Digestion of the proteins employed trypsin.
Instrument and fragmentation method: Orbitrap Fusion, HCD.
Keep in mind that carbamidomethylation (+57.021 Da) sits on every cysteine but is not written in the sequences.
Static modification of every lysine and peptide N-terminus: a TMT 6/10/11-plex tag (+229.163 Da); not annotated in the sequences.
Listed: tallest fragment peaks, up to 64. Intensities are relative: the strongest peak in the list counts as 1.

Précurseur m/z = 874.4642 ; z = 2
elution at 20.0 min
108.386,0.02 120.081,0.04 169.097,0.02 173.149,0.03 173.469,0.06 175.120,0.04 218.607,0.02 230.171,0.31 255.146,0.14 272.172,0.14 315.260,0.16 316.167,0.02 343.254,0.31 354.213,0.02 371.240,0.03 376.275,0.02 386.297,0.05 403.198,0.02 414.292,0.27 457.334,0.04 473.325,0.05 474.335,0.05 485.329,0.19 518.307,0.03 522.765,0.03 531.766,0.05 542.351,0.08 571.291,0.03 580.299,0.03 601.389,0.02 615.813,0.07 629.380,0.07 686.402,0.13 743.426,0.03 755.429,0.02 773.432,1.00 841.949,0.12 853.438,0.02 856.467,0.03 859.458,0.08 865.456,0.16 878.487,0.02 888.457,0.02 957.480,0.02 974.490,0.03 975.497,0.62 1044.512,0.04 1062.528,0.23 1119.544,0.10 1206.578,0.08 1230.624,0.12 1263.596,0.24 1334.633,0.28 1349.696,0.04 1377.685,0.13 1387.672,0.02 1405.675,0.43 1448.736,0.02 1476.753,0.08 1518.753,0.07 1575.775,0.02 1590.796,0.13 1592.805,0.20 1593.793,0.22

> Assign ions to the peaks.
175.120 (y1 +R), 272.172 (y2 +P), 371.240 (y3 +V), 518.307 (y4 +F), 888.457 (y8), 531.766 (y10++ +SS), 1119.544 (y11 +G), 1206.578 (y12 +S), 1263.596 (y13 +G), 1334.633 (y14 +A), 1405.675 (y15 +A), 343.254 (b1 +L), 414.292 (b2 +A), 485.329 (b3 +A), 542.351 (b4 +G), 629.380 (b5 +S), 686.402 (b6 +G), 773.432 (b7 +S), 975.497 (b9 +SD), 1062.528 (b10 +S), 1230.624 (b12 +PA), 1377.685 (b13 +F), 1476.753 (b14 +V), 255.146 (y2-NH3), 354.213 (y3-NH3), 522.765 (y10-H2O++), 1387.672 (y15-H2O), 755.429 (b7-H2O), 957.480 (b9-H2O), 1044.512 (b10-H2O), 315.260 (a1), 386.297 (a2), 457.334 (a3), 601.389 (a5), 1349.696 (a13), 865.456 (parent-H2O++), 169.097 (int(PA)), 316.167 (int(PAF)), 403.198 (int(SPAF)), 120.081 (immonium F), 230.171 (intact tag)

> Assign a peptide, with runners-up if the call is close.
LAAGSGSSDSPAFVPR
Posterior probability: 99%

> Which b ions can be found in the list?
b1, b2, b3, b4, b5, b6, b7, b9, b10, b12, b13 and b14.

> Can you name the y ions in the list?
y1, y2, y3, y4, y8, y10, y11, y12, y13, y14 and y15.

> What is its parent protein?
Uncharacterized protein (CHLRE_09g392867v5, A0A2K3DCH9), residues 702 to 717; it is shared, with other genes numbering 1.